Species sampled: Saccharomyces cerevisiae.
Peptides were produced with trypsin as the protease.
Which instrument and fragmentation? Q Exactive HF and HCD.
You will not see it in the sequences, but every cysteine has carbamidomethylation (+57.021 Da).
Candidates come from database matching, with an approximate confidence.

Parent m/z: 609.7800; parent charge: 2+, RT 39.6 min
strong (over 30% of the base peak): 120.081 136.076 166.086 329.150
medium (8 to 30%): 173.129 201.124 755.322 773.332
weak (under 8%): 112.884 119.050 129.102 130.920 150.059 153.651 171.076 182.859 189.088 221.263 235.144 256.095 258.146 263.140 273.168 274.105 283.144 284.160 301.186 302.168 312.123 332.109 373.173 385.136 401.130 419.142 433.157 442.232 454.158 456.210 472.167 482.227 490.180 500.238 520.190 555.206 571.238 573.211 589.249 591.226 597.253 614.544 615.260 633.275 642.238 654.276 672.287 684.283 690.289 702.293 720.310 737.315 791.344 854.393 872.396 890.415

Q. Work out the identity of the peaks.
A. 166.09 (y1), 329.15 (y2), 201.12 (b2), 302.17 (b3), 633.28 (b6), 720.31 (b7), 791.34 (b8), 890.42 (b9), 284.16 (b3-18), 500.24 (b5-18), 615.26 (b6-18), 702.29 (b7-18), 773.33 (b8-18), 872.40 (b9-18), 173.13 (a2), 171.08 (int(TS-18)), 189.09 (int(TS)), 235.14 (int(VY-28)), 256.10 (int(DSA-18)), 258.15 (int(SAV)), 263.14 (int(VY)), 274.11 (int(DSA)), 332.11 (int(SED)), 373.17 (int(DSAV)), 419.14 (int(SEDS)), 433.16 (int(TSED)), 120.08 (immonium F), 136.08 (immonium Y)

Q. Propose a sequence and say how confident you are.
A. SLTSEDSAVYF
P(correct): 0.99
Next best: -

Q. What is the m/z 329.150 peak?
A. The peak at m/z 329.150 is y2: the last 2 residues (YF), charge 1+.